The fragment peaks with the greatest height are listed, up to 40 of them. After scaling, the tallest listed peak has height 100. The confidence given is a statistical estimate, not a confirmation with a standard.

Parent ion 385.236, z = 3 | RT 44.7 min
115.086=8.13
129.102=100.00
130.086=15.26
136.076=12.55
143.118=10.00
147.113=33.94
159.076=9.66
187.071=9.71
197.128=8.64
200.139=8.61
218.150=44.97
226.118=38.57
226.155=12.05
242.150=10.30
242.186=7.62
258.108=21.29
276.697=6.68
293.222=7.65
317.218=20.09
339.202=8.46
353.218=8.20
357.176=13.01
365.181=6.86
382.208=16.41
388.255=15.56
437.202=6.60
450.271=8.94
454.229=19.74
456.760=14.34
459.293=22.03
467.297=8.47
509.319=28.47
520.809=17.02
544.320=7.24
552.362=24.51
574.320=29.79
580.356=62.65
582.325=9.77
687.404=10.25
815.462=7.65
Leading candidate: LKPQIDAAVAK
Posterior probability: 99%
Modified residues: none
Molecular formula: C52H92N14O15
Calculated monoisotopic mass: 1152.6867 Da
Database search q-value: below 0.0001
Residues whose order the peaks leave open: none
Peak annotations: y1 147.113; y2 218.150; y3 317.218; y4 388.255; y5 459.293; y6 574.320; y7 687.404; y8 815.462; y9++ 456.760; y10++ 520.809; b2 242.186; b4 467.297; y1-H2O 129.102; y1-NH3 130.086; y2-H2O 200.139; b4-NH3 450.271; b6-H2O++ 339.202; internal AAV 242.150; internal DAA 258.108; internal QID 357.176; internal PQID 454.229

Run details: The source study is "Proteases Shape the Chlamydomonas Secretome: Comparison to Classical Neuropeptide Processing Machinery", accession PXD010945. The material is from Chlamydomonas reinhardtii. Sample details: material: soluble secretome of mating gametes; extract: SDS-PAGE gel slice, tryptic digest. Protease for the digest: trypsin. The peptides were measured on Orbitrap Fusion.